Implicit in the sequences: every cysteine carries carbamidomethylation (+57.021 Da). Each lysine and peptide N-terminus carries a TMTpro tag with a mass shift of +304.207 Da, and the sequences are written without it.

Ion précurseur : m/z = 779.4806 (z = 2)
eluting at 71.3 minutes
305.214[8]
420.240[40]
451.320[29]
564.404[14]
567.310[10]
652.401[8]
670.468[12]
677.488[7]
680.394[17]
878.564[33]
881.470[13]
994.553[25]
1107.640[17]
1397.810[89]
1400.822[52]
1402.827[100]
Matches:
* DFISNLLK: 0.99
Molecular formula: C60[13C]14H122N12[15N]4O19
Theoretical neutral mass: 1556.9423 Da
Error: +2.8 ppm
Intensity explained: 47%
Bonds covered: 6 of 7
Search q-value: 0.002
From protein: Myosin light chain kinase, smooth muscle (MYLK, Q15746)
Measured neutral mass: 1556.947 Da
Order not fixed by the main ion series: S4-N5
Fragment annotation: intact tag 305.21, b1 420.24, y1 451.32, y2 564.40, b2 567.31, a3 652.40, y3 677.49, b3 680.39, y5 878.56, b5 881.47, b6 994.55, b7 1107.64

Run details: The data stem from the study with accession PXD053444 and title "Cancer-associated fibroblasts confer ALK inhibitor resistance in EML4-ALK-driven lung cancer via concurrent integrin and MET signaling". Sampled organism(s): Homo sapiens. Protease: trypsin. Tandem mass spectra were obtained on Q Exactive.